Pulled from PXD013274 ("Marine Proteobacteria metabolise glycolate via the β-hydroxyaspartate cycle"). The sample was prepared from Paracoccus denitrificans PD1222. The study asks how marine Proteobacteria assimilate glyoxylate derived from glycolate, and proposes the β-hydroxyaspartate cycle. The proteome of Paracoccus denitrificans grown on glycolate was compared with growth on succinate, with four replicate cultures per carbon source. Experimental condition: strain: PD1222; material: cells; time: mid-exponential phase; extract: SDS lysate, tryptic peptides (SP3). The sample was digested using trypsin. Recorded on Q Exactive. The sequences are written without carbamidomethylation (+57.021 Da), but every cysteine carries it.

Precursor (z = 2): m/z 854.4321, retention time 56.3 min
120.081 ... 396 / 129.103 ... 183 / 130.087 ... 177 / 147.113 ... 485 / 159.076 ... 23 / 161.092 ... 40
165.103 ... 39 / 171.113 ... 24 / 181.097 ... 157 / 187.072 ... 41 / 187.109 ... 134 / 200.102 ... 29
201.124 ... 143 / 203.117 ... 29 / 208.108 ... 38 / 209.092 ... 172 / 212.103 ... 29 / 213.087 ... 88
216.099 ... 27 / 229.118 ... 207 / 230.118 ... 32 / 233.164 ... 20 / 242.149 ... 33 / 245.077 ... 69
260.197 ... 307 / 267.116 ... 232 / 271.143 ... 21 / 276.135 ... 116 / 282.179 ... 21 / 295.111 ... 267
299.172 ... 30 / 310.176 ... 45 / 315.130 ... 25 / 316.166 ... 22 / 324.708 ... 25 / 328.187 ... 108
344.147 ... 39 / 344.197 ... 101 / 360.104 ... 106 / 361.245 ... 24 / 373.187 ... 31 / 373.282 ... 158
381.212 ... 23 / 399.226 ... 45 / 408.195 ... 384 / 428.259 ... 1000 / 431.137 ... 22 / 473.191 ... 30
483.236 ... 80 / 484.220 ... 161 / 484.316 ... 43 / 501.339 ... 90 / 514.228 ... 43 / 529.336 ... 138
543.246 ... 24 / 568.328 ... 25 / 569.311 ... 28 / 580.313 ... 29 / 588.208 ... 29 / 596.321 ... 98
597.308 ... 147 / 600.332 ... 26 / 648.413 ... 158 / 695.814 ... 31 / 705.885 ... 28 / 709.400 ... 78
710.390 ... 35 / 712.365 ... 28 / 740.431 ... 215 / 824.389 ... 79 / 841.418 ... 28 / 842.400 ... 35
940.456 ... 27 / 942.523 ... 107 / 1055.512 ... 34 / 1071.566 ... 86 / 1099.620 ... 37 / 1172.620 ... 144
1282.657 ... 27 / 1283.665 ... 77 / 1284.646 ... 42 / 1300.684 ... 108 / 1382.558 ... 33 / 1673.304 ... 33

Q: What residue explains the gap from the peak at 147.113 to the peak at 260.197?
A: They sit 113.084 apart, and that matches leucine or isoleucine (L/I) (residue mass 113.084).

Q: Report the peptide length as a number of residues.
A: It has 15 residues.

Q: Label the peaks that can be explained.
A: 120.081 [imm F] | 129.103 [y1-H2O] | 130.087 [y1-NH3] | 147.113 [y1] | 260.197 [y2] | 267.116 [a2] | 295.111 [b2] | 344.197 [b3-CH4SO] | 361.245 [y3] | 408.195 [b3] | 529.336 [y5] | 740.431 [y7] | 942.523 [y9] | 1071.566 [y10] | 1172.620 [y11] | 1282.657 [y12-H2O] | 1300.684 [y12]

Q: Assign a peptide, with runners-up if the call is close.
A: M[+15.9949]FIQTETTPNPATLK (confidence 99%)

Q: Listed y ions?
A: y1, y2, y3, y5, y7, y9, y10, y11 and y12.